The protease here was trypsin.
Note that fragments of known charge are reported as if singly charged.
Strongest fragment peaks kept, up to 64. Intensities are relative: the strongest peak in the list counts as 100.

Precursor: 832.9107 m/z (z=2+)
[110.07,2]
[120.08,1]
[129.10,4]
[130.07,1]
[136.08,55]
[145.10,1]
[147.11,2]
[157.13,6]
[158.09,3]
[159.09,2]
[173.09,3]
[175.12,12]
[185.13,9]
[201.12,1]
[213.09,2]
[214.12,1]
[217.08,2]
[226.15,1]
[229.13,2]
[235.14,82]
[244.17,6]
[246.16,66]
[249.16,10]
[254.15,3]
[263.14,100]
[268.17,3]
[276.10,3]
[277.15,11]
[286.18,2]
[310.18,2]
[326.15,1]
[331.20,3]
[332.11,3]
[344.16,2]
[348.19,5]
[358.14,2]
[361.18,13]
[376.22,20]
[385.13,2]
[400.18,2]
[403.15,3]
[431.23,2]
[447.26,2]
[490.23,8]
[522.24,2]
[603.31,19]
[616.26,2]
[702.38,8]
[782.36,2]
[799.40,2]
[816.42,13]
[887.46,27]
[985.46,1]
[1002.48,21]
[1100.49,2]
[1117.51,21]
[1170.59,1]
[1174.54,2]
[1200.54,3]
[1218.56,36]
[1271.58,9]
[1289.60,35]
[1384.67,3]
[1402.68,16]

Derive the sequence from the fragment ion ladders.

A precursor at m/z 832.9107 with charge 2+ means a neutral mass of 1663.807 Da.

In the y series, reading runs from the C-terminus and begins at water plus a proton (19.018):
y1 175.12: +156.10 = R
y2 246.16: +71.04 = A
y3 361.18: +115.02 = D
y4 490.23: +129.05 = E
y5 603.31: +113.08 = L/I
y6 702.38: +99.07 = V
y7 816.42: +114.04 = N
y8 887.46: +71.04 = A
y9 1002.48: +115.02 = D
y10 1117.51: +115.03 = D
y11 1218.56: +101.05 = T
y12 1289.60: +71.04 = A
y13 1402.68: +113.08 = L/I
From the final y ion to the whole peptide (MH+): 262.13 = a gap that could be V + Y

The b ions, taken from the N-terminus, build up from a proton (1.007):
b2 263.14: +262.13 = a gap that could be V + Y
b3 376.22: +113.08 = L/I
b4 447.26: +71.04 = A

What the steps support is <262.13>LATDDANVLEDAR; they leave the rest open. L is written for L/I.

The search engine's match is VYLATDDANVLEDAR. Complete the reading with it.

VY accounts for the 262.13 gap (calc. 262.132).
The peptide's calculated mass is 1663.805 Da.

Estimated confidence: 0.99
Peaks accounted for: Imm-Y = 136.08, int. AT-CO = 145.10, int. LA-CO = 157.13, y1-NH3 = 158.09, int. AT = 173.09, y1 = 175.12, int. LA = 185.13, int. NV = 214.12, int. TD = 217.08, y2-NH3 = 229.13, a2 = 235.14, y2 = 246.16, int. YL-CO = 249.16, b2 = 263.14, int. LAT-H2O = 268.17, int. YL = 277.15, int. LAT = 286.18, int. TDD = 332.11, y3-NH3 = 344.16, int. YLA = 348.19, y3 = 361.18, b3 = 376.22, int. DANV = 400.18, int. ATDD = 403.15, b4 = 447.26, y4 = 490.23, y5 = 603.31, y6 = 702.38, y7-NH3 = 799.40, y7 = 816.42, y8 = 887.46, y9-NH3 = 985.46, y9 = 1002.48, y10-NH3 = 1100.49, y10 = 1117.51, y11-H2O = 1200.54, y11 = 1218.56, y12-H2O = 1271.58, y12 = 1289.60, y13-H2O = 1384.67, y13 = 1402.68